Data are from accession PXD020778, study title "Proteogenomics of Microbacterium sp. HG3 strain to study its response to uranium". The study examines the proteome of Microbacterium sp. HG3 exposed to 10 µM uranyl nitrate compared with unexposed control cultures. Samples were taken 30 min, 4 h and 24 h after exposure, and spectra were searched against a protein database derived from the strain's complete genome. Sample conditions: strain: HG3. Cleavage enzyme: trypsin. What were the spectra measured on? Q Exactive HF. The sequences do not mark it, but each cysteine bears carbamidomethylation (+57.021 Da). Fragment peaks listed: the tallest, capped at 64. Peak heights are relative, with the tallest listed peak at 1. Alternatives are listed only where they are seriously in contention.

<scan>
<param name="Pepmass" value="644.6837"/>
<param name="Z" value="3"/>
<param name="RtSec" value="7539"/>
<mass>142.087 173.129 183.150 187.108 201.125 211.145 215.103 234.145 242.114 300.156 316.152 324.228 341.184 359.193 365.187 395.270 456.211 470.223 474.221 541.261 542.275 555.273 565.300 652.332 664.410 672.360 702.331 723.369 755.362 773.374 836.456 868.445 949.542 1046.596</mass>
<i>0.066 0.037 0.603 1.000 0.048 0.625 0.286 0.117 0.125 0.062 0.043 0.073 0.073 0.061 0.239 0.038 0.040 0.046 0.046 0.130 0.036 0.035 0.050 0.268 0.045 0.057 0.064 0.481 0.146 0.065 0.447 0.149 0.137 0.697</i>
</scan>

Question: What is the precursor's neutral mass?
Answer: M = (m/z − 1.00728) × 3 = 1931.029 Da.

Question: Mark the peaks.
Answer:
mz,ion
234.15,y(2)
365.19,y(3)
565.30,y(5)
652.33,y(6)
723.37,y(7)
836.46,y(8)
949.54,y(9)
1046.60,y(10)
215.10,b(2)
316.15,b(3)
474.22,b(5)
702.33,b(7)
773.37,b(8)
456.21,b(5)-H2O
555.27,b(6)-H2O
755.36,b(8)-H2O
868.45,b(9)-H2O
187.11,a(2)
173.13,internal-VT-CO
183.15,internal-IP-CO
201.13,internal-VT
211.15,internal-IP
300.16,internal-VEA
324.23,internal-IPL
359.19,internal-VTGT
395.27,internal-AIPL

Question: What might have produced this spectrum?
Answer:
  DVTGTVEAIPLIASSIMSK, 0.99